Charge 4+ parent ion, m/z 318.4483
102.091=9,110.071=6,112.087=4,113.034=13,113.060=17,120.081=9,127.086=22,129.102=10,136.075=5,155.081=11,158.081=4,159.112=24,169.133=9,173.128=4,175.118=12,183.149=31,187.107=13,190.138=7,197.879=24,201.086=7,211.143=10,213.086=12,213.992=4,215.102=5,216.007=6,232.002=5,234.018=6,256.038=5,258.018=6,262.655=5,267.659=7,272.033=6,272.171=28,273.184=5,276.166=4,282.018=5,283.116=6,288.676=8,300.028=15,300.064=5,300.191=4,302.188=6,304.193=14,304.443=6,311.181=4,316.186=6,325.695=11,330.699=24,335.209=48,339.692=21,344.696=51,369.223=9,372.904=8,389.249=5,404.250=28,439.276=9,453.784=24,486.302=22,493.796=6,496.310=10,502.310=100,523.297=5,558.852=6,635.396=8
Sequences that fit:
* GPLPVKRGPPPR | high, 99%
Formula: C58H99N19O13
Precursor mass error: -2.3 ppm
Matched intensity: 43%
Backbone bonds with an ion: 9 of 11
Neutral mass: 1269.764 Da
Order not shown by the fragments: K6-R7, G8-P9
Explained peaks:
102.091=9 none,110.071=6 none,112.087=4 imm R-NH3,113.034=13 none,113.060=17 none,120.081=9 none,127.086=22 a(2),129.102=10 none,136.075=5 none,155.081=11 b(2),158.081=4 none,159.112=24 none,169.133=9 none,173.128=4 none,175.118=12 y(1),183.149=31 none,187.107=13 none,190.138=7 none,197.879=24 none,201.086=7 none,211.143=10 none,213.086=12 none,213.992=4 none,215.102=5 none,216.007=6 none,232.002=5 none,234.018=6 none,256.038=5 none,258.018=6 none,262.655=5 none,267.659=7 none,272.033=6 none,272.171=28 y(2),273.184=5 none,276.166=4 none,282.018=5 none,283.116=6 none,288.676=8 none,300.028=15 none,300.064=5 none,300.191=4 none,302.188=6 none,304.193=14 y(11)^4,304.443=6 y(11)^4 isotope,311.181=4 internal RGP,316.186=6 none,325.695=11 none,330.699=24 none,335.209=48 y(9)^3,339.692=21 none,344.696=51 none,369.223=9 y(3),372.904=8 y(10)^3,389.249=5 none,404.250=28 y(7)^2,439.276=9 internal KRGP,453.784=24 y(8)^2,486.302=22 none,493.796=6 y(9)-NH3^2,496.310=10 none,502.310=100 y(9)^2,523.297=5 y(5),558.852=6 y(10)^2,635.396=8 internal PVKRGP

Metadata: Species of origin: Homo sapiens. Experimental condition: strain: HEK293; material: cells; method: SILAC labelling; fraction: 14. Proteins were cut into peptides with trypsin. The peptide ions were fragmented by HCD.